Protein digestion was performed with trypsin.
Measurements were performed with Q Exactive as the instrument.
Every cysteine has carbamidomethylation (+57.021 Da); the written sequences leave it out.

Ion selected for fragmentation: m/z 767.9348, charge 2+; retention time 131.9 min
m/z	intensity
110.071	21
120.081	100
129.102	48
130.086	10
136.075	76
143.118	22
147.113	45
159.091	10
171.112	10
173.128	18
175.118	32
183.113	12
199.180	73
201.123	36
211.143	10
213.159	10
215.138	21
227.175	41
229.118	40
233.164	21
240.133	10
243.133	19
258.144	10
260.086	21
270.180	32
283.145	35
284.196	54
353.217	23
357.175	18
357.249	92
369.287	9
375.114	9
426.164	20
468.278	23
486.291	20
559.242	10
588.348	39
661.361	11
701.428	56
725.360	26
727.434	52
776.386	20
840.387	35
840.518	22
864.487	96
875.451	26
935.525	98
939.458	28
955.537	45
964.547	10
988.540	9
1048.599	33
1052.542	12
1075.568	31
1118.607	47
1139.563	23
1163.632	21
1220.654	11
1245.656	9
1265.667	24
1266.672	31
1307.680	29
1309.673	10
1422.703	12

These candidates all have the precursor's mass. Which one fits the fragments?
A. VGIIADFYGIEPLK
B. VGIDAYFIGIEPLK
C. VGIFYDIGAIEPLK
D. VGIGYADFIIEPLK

Option C: VGIFYDIGAIEPLK. Per candidate, the matched b and y ions number 5 for A, 5 for B, 9 for C and 5 for D.

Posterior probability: 0.90
Labelled peaks: 120.081 (Imm-F); 357.249 (y3); 136.075 (Imm-Y); 727.434 (y7); 129.102 (a2); 1118.607 (y10); 955.537 (y9); 147.113 (y1); 270.180 (b3); 1266.672 (y11 M+1); 1265.667 (y11); 468.278 (y4-H2O); 840.518 (y8); 426.164 (internal-FYD); 486.291 (y4); 357.175 (internal-DIGA); 130.086 (y1-NH3)